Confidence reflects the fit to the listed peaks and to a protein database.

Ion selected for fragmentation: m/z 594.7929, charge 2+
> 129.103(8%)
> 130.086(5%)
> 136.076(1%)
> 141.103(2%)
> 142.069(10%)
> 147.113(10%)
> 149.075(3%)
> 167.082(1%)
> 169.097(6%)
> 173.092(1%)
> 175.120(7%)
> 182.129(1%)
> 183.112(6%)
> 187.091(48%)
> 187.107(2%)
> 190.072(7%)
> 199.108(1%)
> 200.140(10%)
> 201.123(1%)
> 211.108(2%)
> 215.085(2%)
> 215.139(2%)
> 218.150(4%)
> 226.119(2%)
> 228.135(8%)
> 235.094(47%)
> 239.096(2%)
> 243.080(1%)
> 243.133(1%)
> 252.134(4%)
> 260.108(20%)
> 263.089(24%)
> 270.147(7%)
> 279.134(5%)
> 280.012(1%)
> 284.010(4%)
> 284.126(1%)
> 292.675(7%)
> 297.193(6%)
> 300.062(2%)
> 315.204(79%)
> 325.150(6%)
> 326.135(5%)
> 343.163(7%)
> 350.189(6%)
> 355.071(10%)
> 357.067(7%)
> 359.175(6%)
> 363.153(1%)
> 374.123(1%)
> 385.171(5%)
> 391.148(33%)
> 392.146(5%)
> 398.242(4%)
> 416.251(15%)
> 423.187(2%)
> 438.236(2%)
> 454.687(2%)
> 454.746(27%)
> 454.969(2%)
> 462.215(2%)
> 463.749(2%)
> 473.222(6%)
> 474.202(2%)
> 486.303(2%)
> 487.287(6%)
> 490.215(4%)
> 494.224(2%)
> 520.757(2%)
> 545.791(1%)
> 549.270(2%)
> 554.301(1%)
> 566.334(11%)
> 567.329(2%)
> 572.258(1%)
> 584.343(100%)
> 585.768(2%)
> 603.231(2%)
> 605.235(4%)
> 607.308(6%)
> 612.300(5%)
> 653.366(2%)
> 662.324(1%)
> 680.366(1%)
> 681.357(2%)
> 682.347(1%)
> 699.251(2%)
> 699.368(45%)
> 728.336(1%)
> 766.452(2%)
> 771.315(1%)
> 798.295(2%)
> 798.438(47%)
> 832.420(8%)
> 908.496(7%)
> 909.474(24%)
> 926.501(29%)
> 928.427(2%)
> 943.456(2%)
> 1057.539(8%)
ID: MMQVDPATPAK
Probability: 99%
Modified residues: none | Molecular formula: C50H85N13O16S2 | Monoisotopic mass: 1187.5679 Da | Intensity explained: 75% | Bonds covered: 10 of 10 | From protein: Protein FAM153B (FAM153B, P0C7A2) | Location: 277-287 | Protein's organism: Homo sapiens | Precursor neutral mass: 1187.571 Da
Ions assigned:
y(1): 147.113
y(2): 218.150
y(3): 315.204
y(4): 416.251
y(5): 487.287
y(6): 584.343
y(6)^2+: 292.675
y(7): 699.368
y(7)^2+: 350.189
y(8): 798.438
y(9): 926.501
y(9)^2+: 463.749
y(10): 1057.539
b(2): 263.089
b(3): 391.148
b(4): 490.215
y(1)-18: 129.103
y(1)-17: 130.086
y(2)-18: 200.140
y(2)-17: 201.123
y(3)-18: 297.193
y(4)-18: 398.242
y(6)-18: 566.334
y(7)-18: 681.357
y(7)-17: 682.347
y(9)-17: 909.474
y(9)-18^2+: 454.746
y(10)-17^2+: 520.757
b(3)-17: 374.123
a(2): 235.094
a(3): 363.153
internal-PA-28: 141.103
internal-PA: 169.097
internal-AT: 173.092
internal-TP: 199.108
internal-QV: 228.135
internal-PAT-18: 252.134
internal-MQ: 260.108
internal-PAT: 270.147
internal-DPA: 284.126
internal-QVD: 343.163
internal-MQV: 359.175
internal-DPAT: 385.171
internal-PATPA: 438.236
internal-MQVD: 474.202

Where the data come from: organism=Homo sapiens. Dissociation method: HCD.